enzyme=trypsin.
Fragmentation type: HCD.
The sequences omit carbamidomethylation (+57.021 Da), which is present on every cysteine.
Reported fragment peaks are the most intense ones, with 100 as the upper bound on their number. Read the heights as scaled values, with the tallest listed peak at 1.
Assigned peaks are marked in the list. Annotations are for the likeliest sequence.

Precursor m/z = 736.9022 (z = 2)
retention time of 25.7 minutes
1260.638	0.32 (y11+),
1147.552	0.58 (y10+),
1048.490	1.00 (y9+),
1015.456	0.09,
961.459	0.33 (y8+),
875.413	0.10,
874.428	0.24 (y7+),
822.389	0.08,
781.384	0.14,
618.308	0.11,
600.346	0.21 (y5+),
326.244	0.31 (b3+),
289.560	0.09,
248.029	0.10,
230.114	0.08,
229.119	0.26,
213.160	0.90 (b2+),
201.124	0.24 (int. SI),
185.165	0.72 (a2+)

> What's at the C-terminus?
Arginine (R)

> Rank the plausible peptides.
{"LVIVSSNCPSIQR": "99%"}

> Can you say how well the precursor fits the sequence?
Using the theoretical m/z of 736.8981, one obtains an error of +5.5 ppm.

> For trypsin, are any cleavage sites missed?
Missed cleavages: none.

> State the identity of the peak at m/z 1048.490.
m/z 1048.490 is assigned as y9+, that is, the last 9 residues (SSNCPSIQR), charge 1+.

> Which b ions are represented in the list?
b2 and b3.